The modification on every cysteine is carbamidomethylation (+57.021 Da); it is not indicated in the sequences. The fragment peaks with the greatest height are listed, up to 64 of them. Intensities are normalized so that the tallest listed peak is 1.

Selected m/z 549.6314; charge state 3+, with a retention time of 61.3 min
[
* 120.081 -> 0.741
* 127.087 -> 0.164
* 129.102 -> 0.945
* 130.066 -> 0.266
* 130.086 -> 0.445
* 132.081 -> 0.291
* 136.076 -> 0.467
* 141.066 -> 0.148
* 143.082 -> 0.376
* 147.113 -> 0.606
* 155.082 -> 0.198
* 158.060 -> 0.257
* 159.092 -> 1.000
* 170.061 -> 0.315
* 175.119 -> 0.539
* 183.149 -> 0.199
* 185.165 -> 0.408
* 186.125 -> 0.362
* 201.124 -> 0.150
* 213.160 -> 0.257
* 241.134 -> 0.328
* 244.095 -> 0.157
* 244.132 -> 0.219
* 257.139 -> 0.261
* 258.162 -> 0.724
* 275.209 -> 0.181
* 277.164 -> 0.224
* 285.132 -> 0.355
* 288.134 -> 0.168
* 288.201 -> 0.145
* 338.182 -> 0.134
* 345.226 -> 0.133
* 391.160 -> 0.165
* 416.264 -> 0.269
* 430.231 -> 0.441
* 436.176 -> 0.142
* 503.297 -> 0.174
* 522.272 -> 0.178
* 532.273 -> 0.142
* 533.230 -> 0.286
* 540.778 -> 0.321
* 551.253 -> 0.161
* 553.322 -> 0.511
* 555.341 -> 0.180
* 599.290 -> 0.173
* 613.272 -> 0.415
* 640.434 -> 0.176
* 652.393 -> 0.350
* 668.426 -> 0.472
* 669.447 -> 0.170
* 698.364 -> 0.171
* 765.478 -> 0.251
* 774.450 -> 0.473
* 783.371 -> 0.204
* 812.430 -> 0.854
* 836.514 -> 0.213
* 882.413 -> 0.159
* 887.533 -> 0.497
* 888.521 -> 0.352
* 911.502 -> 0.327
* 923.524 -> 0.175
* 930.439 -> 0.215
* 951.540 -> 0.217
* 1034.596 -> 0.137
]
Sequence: HFVNDPTALVHAGLR
Probability: 0.99
Mods: none | Chemical formula: C74H115N23O20 | Share of listed intensity explained: 23% | Backbone bonds with an ion: 10 of 14 | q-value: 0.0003 | Neutral mass: 1645.872 Da
Assignments: 120.081 -> imm(F) | 175.119 -> y1 | 257.139 -> a2 | 277.164 -> y5²⁺ | 285.132 -> b2 | 288.201 -> y2 | 345.226 -> y3 | 416.264 -> y4 | 553.322 -> y5 | 613.272 -> b5 | 652.393 -> y6 | 765.478 -> y7 | 836.514 -> y8 | 882.413 -> b8 | 1034.596 -> y10

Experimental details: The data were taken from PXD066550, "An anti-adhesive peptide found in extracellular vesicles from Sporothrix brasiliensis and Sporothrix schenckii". The sample was sourced from Sporothrix sp. Digestion: trypsin. Note that the data were acquired on Orbitrap Exploris 480 with HCD fragmentation.